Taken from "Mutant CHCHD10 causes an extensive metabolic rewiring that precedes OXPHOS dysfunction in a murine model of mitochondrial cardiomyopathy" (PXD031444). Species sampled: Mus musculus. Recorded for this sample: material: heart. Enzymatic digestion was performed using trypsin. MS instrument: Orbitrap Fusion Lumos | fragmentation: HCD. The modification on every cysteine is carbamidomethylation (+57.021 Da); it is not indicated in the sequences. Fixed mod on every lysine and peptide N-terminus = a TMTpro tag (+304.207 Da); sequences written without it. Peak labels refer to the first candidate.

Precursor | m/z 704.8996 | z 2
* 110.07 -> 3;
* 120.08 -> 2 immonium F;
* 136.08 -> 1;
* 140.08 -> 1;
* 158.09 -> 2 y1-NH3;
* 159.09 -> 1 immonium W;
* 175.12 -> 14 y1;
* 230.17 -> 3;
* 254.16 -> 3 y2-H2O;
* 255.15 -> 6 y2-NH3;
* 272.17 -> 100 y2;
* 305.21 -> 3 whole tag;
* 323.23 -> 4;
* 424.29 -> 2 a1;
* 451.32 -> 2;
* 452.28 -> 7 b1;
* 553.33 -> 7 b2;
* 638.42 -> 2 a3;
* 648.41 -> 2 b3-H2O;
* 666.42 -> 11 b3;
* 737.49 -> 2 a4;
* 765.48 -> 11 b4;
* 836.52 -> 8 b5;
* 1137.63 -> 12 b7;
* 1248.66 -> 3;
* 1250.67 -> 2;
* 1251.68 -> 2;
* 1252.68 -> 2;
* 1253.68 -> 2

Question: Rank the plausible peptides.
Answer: FTLVAWDPR
Posterior probability: 0.99

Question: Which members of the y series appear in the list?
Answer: y1 and y2.

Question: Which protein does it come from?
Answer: Serine hydrolase BPHL (Bphl, Q8R164), residues 89 to 97.

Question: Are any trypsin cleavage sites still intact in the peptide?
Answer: Missed sites: 0.

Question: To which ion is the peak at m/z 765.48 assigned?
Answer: Peak at m/z 765.48, assigned b4: the first 4 residues (FTLV), charge 1+.